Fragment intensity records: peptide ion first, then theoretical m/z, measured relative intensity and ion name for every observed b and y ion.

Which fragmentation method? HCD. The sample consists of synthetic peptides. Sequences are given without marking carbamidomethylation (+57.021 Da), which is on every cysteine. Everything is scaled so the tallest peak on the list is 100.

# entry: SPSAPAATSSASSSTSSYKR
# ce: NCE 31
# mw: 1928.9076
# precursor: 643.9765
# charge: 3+
   Product m/z    intensity %          label
--------------------------------------------
       175.119              9             y1
       185.092             21             b2
       272.124             14             b3
       303.214              2             y2
       343.161             11             b4
       371.198              2          y6^2+
       414.714              3          y7^2+
       458.230              3          y8^2+
       466.277              2             y3
       501.746              7          y9^2+
       511.251              3             b6
       537.265              3         y10^2+
       553.309              4             y4
       580.781              3         y11^2+
       582.288              4             b7
       624.297              4         y12^2+
       640.341             11             y5
       674.821              7         y13^2+
       710.339             14         y14^2+
       741.389             11             y6
       745.858              8         y15^2+
       794.384            100         y16^2+
       828.421             14             y7
       829.903              9         y17^2+
       857.400              2            b10
       873.419             14         y18^2+
       915.453             17             y8
      1002.485             23             y9
      1073.522             11            y10
      1160.554             10            y11
      1247.586             13            y12
      1348.634              7            y13
      1419.671              5            y14

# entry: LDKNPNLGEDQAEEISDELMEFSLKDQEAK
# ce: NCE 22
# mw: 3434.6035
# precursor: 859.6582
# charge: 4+
   Product m/z    intensity %          label
--------------------------------------------
       218.150              7             y2
       229.118             11             b2
       341.680              4          b6^2+
       357.213              7             b3
       398.222              7          b7^2+
       471.256             21             b4
       491.254             11          b9^2+
       548.767             18         b10^2+
       612.796             43         b11^2+
       648.315             39         b12^2+
       663.324              7         y11^2+
       682.352             18             b6
       712.836             36         b13^2+
       714.337              7         y18^3+
       719.866             11         y12^2+
       738.016              7         y19^3+
       777.358             43         b14^2+
       780.702             14         y20^3+
       784.387             25         y13^2+
       795.436             32             b7
       819.044             11         y21^3+
       833.900             32         b15^2+
       841.901             25         y14^2+
       852.457              7             b8
       877.416             11         b16^2+
       881.066             18         y23^3+
       885.417            100         y15^2+
       918.489              7             y8
       941.959             61         y16^2+
       981.500             21             b9
       989.125             29         y26^3+
      1006.480             54         y17^2+
      1069.838             11         y28^3+
      1071.001             79         y18^2+
      1096.527             14            b10
      1106.520             54         y19^2+
      1170.549             11         y20^2+
      1228.063             14         y21^2+
      1321.095              7         y23^2+

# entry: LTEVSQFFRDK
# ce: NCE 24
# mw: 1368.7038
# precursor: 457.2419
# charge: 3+
   Product m/z    intensity %          label
--------------------------------------------
       147.113              2             y1
       215.139             13             b2
       262.140              1             y2
       418.241              2             y3
       420.722              2          y6^2+
       464.238             14          y7^2+
       513.772             21          y8^2+
       565.309              5             y4
       578.293             76          y9^2+
       628.817            100         y10^2+
       712.378              8             y5
       840.436              3             y6
       927.468             11             y7
      1026.537              3             y8

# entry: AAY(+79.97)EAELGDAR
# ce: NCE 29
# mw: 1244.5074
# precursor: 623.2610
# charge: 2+
   Product m/z    intensity %          label
--------------------------------------------
       143.081             28             b2
       175.119             11             y1
       246.156             80             y2
       361.183              8             y3
       386.111             69             b3
       418.204             70             y4
       515.154             47             b4
       531.289             69             y5
       552.224              2          y9^2+
       586.191             19             b5
       587.742             21         y10^2+
       660.331             72             y6
       715.233             18             b6
       731.368            100             y7
       828.318              7             b7
       860.411             68             y8
      1103.441             85             y9